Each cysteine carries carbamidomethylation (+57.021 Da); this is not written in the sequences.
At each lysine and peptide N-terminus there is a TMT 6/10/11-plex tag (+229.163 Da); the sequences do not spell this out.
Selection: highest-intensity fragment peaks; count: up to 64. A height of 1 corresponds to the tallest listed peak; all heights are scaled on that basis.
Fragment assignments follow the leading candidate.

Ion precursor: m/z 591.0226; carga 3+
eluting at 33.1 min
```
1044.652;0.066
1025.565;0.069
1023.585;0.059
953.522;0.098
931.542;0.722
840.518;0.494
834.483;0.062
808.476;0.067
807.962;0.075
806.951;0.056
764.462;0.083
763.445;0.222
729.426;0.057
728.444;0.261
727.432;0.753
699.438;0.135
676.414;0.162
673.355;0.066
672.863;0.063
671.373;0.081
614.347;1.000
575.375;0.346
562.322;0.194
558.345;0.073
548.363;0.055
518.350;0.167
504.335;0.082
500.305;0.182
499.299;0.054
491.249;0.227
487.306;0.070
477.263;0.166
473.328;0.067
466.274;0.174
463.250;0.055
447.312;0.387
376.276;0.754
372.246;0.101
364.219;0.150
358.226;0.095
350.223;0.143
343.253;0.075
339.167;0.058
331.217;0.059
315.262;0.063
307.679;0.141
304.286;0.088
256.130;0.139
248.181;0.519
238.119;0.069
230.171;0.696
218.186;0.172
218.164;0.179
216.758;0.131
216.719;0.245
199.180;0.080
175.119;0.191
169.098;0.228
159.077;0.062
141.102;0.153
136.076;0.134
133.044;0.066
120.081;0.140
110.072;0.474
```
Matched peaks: 376.276 = y1, 447.312 = y2, 518.350 = y3, 575.375 = y4, 676.414 = y5, 763.445 = y6, 834.483 = y7, 931.542 = y8, 466.274 = y8(2+), 372.246 = b2, 500.305 = b3, 614.347 = b4, 727.432 = b5, 840.518 = b6, 558.345 = y4-NH3, 699.438 = a5, 141.102 = int PA-CO, 159.077 = int AS, 169.098 = int PA, 238.119 = int PAS-H2O, 256.130 = int PAS, 230.171 = whole tag
Best candidate: AAQNIIPASTGAAK (prob. 0.99)
PTMs: only the fixed ones
Elemental formula: C72[13C]8H137N19[15N]2O23
Calculated mass: 1770.0405 Da
Share of listed intensity explained: 57%
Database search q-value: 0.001
Neutral mass: 1770.046 Da
Termini: one end was not made by the enzyme

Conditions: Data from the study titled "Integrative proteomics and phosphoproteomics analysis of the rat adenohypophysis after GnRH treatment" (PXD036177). The biological material was derived from Rattus norvegicus. Digestion enzyme: trypsin. Run on Q Exactive HF, fragmented with HCD.